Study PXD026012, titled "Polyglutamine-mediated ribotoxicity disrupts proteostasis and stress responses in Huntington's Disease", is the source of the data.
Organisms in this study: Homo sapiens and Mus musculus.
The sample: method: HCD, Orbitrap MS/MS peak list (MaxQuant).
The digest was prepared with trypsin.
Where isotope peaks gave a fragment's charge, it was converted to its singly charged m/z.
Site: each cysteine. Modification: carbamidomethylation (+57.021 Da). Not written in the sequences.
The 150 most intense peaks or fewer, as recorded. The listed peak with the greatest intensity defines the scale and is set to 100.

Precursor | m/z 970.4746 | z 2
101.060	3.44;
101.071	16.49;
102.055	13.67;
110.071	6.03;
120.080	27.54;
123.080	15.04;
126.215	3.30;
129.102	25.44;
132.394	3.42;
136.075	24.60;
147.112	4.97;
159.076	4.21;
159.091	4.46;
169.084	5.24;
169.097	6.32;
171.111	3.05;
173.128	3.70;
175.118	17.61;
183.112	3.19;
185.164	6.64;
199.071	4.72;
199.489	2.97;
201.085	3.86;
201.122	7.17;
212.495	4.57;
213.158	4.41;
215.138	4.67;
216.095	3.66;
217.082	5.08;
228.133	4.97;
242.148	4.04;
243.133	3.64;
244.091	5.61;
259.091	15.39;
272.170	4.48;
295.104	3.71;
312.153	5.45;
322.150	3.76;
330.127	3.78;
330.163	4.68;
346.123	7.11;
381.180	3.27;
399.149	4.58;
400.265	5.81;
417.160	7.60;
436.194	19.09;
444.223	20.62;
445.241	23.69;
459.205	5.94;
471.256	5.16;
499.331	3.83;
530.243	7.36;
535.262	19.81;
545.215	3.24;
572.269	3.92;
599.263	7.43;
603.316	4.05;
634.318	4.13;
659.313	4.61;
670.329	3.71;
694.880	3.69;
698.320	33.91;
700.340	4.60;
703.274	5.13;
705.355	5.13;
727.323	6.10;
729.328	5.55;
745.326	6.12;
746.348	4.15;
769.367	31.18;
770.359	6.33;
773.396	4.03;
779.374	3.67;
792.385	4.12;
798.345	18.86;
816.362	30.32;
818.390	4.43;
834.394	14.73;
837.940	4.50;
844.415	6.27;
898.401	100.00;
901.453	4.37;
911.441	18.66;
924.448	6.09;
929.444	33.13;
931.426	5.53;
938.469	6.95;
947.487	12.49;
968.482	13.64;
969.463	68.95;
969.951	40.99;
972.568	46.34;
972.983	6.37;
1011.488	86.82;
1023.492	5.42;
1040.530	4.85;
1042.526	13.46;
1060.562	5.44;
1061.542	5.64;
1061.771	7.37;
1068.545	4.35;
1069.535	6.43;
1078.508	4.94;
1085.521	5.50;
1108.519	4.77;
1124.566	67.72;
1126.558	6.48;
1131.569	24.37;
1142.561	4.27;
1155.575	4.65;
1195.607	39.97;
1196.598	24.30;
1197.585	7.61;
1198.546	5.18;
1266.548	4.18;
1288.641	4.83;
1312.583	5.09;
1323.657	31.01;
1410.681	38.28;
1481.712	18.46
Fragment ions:
y1 +R	175.12
y2 +M[+15.9949]	322.15
y3 +N	436.19
y4 +V	535.26
y5 +Y	698.32
y6 +A	769.37
y7 +E	898.40
y8 +I	1011.49
y9 +L	1124.57
y10 +A	1195.61
y11 +Q	1323.66
y12 +S	1410.68
y13 +A	1481.71
b2 +LS	201.12
b3 +E	330.16
b4 +E	459.21
b5 +A	530.24
b7 +SQ	745.33
b8 +A	816.36
b9 +L	929.44
b10 +I	1042.53
y8-CH4SO	947.49
b2-H2O	183.11
b3-H2O	312.15
b6-H2O	599.26
b7-H2O	727.32
b8-H2O	798.35
b9-H2O	911.44
a2	173.13
a9	901.45
precursor-CH4SO^2	938.47
internal AS	159.08
internal SE-H2O	199.07
internal EA	201.09
internal IE-CO	215.14
internal SQ	216.10
internal SE	217.08
internal IE	243.13
internal EE	259.09
internal EEA	330.13
internal SEE	346.12
internal SEEA	417.16
imm. Q	101.07
imm. E	102.06
imm. Y	136.08
Proposed peptide: LSEEASQALIEAYVNM[+15.9949]R
Certainty: confident
Runners-up: -
Modified residues: oxidation on M16
Formula: C82H134N22O30S
Precursor error: -0.5 ppm
Intensity explained: 56%
Cleavages seen: 15 of 16
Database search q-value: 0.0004
Organism: Mus musculus